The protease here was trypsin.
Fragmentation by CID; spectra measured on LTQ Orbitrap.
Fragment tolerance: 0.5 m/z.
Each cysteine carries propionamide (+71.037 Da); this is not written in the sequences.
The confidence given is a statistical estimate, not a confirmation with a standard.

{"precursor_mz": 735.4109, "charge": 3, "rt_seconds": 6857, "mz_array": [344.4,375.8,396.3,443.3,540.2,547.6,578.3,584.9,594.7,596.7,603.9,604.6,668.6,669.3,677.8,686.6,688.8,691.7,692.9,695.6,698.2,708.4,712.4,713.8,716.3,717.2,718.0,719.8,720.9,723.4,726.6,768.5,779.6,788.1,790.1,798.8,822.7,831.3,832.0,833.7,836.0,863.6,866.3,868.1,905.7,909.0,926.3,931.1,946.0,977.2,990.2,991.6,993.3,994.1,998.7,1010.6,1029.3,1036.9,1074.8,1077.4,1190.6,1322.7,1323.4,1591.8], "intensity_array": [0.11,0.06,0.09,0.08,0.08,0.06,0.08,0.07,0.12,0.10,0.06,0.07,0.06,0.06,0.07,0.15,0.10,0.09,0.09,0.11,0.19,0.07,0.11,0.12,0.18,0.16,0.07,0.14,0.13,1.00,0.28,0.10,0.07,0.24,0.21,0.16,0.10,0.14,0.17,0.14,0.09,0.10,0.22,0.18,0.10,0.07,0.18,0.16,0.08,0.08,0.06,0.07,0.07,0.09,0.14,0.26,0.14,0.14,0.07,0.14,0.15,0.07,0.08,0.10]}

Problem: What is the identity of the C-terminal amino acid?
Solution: It is lysine (K).

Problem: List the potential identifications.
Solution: ALELLEKYNLTTNAIVEAAK - almost certain

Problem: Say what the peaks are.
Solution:
b(5)+ 540.2
b(10)++ 594.7
b(6)+ 669.3
b(12)-H2O++ 686.6
b(12)++ or y(13)-H2O++ 695.6
y(14)++ 768.5
b(14)++ 788.1
y(17)++ 946.0
b(18)++ 994.1
y(18)++ 1010.6
b(9)+ 1074.8

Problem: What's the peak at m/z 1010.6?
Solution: The signal at m/z 1010.6 is annotated y(18)++: the last 18 residues (ELLEKYNLTTNAIVEAAK), charge 2+.

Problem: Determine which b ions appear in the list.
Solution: b5, b6, b9, b10, b14 and b18.

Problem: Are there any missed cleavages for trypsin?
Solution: It contains 1, located after K7.

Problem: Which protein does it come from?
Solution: Transketolase (CPZ25_010840, A0A4P9CAR2), residues 286 to 305.